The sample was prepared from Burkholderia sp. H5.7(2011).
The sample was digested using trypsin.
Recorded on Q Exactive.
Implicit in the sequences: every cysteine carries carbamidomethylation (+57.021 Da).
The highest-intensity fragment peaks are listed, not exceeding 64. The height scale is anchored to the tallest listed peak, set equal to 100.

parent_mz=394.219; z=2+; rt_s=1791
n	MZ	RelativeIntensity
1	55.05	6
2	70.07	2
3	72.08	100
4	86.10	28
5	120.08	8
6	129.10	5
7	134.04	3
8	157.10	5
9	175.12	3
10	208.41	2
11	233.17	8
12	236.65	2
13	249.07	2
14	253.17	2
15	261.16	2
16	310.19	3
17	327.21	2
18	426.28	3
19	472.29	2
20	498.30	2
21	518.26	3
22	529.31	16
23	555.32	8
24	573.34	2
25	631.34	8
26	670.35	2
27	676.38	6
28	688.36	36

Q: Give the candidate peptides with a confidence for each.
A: {"VGLRIDD": 0.95}

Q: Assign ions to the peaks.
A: V immonium 72.08, L/I immonium 86.10, a2 129.10, y1 134.04, b2 157.10, y2 249.07, internal GLR 327.21, b4 426.28, internal LRID 498.30, y4 518.26, y5 631.34, y6-H2O 670.35, y6 688.36

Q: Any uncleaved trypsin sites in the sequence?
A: Number missed: 1, directly after R4.

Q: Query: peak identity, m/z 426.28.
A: The ion b4 gives the peak at m/z 426.28; it corresponds to the first 4 residues (VGLR), charge 1+.